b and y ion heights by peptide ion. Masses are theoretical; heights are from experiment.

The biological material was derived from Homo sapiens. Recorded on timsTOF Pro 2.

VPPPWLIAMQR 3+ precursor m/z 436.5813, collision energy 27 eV
391.234	4	b4+
434.218	86	y3+
505.255	100	y4+
507.781	77	y8++
556.308	64	y9++
577.313	59	b5+
618.339	69	y5+
690.397	45	b6+
731.423	36	y6+
1014.555	14	y8+

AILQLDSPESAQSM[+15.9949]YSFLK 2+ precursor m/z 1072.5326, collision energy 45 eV
260.197	100	y2+
407.265	65	y3+
426.271	89	b4+
494.297	59	y4+
539.355	85	b5+
654.382	53	b6+
657.361	77	y5+
741.414	81	b7+
804.396	67	y6+
838.467	59	b8+
891.428	58	y7+
967.509	46	b9+
1125.579	61	b11+
1177.556	36	y10+
1403.651	27	y12+

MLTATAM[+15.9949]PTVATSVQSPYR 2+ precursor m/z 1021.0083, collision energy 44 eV
346.180	85	b3+
417.217	60	b4+
435.235	53	y3+
522.267	87	y4+
589.301	100	b6+
650.326	51	y5+
736.337	55	b7+
833.390	59	b8+
937.474	43	y8+
1008.511	49	y9+
1107.579	35	y10+
1305.680	50	y12+

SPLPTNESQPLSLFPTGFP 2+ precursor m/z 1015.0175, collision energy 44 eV
298.176	100	b3+
518.261	55	y5+
665.329	96	y6+
954.453	41	b9+
1164.589	85	b11+

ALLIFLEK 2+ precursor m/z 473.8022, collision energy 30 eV
276.155	54	y2+
298.213	44	b3+
389.239	47	y3+
411.297	31	b4+
536.308	100	y4+
649.392	81	y5+
762.476	96	y6+
875.560	28	y7+

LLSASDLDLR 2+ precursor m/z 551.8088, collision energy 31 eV
314.207	40	b3+
472.277	57	b5+
516.314	84	y4+
789.410	100	y7+
815.415	67	b8+
876.442	79	y8+
989.526	22	y9+

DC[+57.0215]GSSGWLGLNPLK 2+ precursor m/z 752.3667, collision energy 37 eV
276.065	40	b2+
333.086	78	b3+
471.293	100	y4+
641.398	55	y6+
754.482	36	y7+
863.335	40	b8+
920.357	10	b9+
940.561	38	y8+
997.583	36	y9+
1084.615	21	y10+
1171.647	23	y11+
1228.668	23	y12+

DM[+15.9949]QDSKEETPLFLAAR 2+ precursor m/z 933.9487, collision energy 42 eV
317.193	67	y3+
787.482	100	y7+
979.367	32	b8+
1080.415	37	b9+
1146.615	45	y10+

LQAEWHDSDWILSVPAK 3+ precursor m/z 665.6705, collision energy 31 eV
307.697	69	y6++
315.203	20	y3+
414.271	52	y4+
442.230	54	b4+
501.303	43	y5+
541.731	70	b9++
614.387	55	y6+
628.309	82	b5+
634.770	84	b10++
727.471	66	y7+
747.854	42	b12++
841.912	43	y14++
877.431	100	y15++
913.551	26	y8+
941.460	34	y16++
1230.636	29	y11+
1268.533	30	b10+